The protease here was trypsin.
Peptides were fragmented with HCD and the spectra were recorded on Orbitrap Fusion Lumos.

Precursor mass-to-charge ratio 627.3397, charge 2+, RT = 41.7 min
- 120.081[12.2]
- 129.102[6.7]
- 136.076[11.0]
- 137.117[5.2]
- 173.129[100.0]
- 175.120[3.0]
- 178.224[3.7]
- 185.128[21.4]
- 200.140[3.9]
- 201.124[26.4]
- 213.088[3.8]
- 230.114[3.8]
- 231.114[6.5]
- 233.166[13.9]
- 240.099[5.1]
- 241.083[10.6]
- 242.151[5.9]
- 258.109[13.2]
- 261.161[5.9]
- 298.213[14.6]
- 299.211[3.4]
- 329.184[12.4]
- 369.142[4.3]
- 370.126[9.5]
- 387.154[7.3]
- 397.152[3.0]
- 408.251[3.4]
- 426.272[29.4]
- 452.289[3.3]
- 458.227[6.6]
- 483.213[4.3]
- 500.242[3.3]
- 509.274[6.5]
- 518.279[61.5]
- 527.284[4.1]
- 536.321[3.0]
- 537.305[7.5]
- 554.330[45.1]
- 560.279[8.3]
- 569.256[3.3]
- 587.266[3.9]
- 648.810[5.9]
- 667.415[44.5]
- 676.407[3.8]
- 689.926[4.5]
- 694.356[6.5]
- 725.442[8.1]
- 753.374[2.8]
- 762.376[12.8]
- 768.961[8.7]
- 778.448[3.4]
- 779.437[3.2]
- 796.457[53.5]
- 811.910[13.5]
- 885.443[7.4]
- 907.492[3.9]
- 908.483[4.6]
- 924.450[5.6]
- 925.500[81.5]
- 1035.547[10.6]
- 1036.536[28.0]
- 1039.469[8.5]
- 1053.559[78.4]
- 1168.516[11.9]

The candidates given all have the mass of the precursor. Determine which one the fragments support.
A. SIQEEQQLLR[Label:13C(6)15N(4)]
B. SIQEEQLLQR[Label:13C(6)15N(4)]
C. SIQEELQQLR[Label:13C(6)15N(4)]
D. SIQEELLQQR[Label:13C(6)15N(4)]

C.

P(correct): 99%
Matched peaks: 173.129 = a2 | 925.500 = y7 | 1053.559 = y8 | 518.279 = y8-H2O 2+ | 796.457 = y6 | 554.330 = y4 | 667.415 = y5 | 426.272 = y3 | 1036.536 = y8-NH3 | 201.124 = b2 | 185.128 = y1 | 298.213 = y2 | 258.109 = QE internal | 329.184 = b3 | 1035.547 = y8-H2O | 537.305 = y4-NH3 | 387.154 = QEE internal | 458.227 = b4 | 242.151 = IQ internal | 240.099 = QE-H2O internal | 369.142 = QEE-H2O internal | 527.284 = y8 2+ | 907.492 = y7-H2O | 587.266 = b5 | 230.114 = QE-CO internal | 778.448 = y6-H2O | 569.256 = b5-H2O | 779.437 = y6-NH3 | 536.321 = y4-H2O